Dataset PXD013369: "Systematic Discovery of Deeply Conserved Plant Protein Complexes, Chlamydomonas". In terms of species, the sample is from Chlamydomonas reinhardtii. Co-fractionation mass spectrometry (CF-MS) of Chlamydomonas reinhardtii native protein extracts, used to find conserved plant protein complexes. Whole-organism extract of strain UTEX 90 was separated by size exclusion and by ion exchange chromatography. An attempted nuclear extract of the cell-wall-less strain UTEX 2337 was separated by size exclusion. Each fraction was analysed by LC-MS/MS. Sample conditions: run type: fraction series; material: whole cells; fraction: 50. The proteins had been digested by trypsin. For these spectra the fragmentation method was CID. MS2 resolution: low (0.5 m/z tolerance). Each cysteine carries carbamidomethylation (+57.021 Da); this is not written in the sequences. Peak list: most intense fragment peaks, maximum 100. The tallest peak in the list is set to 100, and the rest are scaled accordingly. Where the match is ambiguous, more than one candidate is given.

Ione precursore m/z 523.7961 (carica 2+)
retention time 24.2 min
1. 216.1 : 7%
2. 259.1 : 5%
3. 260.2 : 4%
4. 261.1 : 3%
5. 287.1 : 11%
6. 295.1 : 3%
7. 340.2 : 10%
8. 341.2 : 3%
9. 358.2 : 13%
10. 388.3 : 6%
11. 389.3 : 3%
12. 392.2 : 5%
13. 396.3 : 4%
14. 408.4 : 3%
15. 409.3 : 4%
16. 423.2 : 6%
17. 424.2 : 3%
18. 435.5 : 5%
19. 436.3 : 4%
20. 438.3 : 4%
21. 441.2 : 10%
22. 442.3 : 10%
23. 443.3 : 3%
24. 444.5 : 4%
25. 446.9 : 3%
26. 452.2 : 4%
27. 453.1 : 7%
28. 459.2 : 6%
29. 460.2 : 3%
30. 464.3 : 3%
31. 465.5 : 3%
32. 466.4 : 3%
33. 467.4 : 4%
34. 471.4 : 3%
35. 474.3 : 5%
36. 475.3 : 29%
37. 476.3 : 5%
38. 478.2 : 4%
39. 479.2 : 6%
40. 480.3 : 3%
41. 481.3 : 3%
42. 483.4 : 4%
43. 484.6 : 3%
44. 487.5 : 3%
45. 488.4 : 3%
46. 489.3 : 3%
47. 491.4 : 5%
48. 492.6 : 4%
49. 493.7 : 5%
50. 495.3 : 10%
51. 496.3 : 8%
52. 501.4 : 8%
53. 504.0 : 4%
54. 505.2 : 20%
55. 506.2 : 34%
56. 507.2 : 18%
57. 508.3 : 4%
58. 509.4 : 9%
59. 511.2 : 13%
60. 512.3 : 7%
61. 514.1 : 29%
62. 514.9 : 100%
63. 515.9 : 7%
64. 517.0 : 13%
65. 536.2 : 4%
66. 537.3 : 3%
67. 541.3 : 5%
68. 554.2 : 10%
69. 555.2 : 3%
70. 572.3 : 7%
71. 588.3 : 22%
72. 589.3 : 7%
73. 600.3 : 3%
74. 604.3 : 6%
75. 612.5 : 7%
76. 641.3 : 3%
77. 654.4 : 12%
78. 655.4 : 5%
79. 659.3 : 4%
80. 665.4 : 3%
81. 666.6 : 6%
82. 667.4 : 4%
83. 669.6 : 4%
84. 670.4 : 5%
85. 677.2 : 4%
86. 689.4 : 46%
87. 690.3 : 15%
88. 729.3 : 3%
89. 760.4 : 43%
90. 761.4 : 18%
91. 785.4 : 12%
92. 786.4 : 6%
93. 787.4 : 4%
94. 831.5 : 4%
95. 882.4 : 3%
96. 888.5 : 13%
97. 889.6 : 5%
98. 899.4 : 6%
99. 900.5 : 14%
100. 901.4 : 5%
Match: TGGAATLSQLK [almost certain, 99%]
Molecular formula: C44H79N13O16; Monoisotopic mass: 1045.5768 Da; Precursor mass error: +0.8 ppm; Backbone bonds with an ion: 8 of 10; Protein: Uncharacterized protein (CHLRE_04g217750v5, A0A2K3DTD7); Protein positions: 20-30; Measured neutral mass: 1045.578 Da
Peaks accounted for:
216.1,b3
259.1,a4
287.1,b4
340.2,b5-H2O
358.2,b5
388.3,y3
441.2,b6-H2O
459.2,b6
475.3,y4
476.3,y4 isotope
514.9,p-H2O(2+)
554.2,b7-H2O
555.2,b7-H2O isotope
572.3,b7
588.3,y5
589.3,y5 isotope
641.3,b8-H2O
659.3,b8
689.4,y6
690.3,y6 isotope
760.4,y7
761.4,y7 isotope
831.5,y8
882.4,b10-H2O
888.5,y9
889.6,y9 isotope
900.5,b10
901.4,b10 isotope